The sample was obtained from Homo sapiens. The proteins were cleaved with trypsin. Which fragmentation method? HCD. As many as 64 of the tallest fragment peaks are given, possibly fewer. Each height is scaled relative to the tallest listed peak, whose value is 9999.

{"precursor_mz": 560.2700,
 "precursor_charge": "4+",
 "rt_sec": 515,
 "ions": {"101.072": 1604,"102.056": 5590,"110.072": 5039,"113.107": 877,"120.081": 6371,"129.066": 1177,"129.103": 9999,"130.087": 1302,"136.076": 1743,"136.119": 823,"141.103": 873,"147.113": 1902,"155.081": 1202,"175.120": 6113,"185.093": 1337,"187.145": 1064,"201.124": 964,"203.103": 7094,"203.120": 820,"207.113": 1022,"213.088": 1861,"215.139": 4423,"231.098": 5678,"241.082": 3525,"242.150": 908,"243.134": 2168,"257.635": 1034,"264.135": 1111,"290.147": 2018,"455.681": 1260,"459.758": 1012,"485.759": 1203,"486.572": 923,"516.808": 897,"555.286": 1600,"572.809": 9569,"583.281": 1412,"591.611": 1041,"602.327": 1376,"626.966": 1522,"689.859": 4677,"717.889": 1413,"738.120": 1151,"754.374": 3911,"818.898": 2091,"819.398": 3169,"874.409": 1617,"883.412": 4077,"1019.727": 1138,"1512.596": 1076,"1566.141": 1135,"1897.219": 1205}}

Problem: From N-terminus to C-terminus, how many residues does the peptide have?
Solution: Its length is 18 residues.

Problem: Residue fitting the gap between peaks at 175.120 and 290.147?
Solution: Gap: 115.027 | Match: aspartate (D) | Residue mass: 115.027

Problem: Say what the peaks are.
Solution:
m/z 572.809: y9 2+
m/z 203.103: a2
m/z 120.081: Imm-F
m/z 175.120: y1
m/z 231.098: b2
m/z 102.056: Imm-E
m/z 689.859: y11 2+
m/z 215.139: internal EL-CO
m/z 883.412: y14 2+
m/z 754.374: y12 2+
m/z 819.398: y13 2+ 13C
m/z 243.134: internal EL
m/z 818.898: y13 2+
m/z 290.147: y2
m/z 213.088: b2-H2O
m/z 874.409: y14-H2O 2+
m/z 626.966: y15 3+
m/z 459.758: y7 2+

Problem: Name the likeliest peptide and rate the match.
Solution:
- TEELEEESFPERSKKEDR (high, 99%)

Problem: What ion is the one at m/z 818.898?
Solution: At m/z 818.898 the ion is y13 2+, which denotes the last 13 residues (EESFPERSKKEDR), charge 2+.

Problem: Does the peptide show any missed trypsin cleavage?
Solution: 3 (after R12, K14 and K15).

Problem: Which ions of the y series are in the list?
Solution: y1, y2, y7, y9, y11, y12, y13, y14 and y15.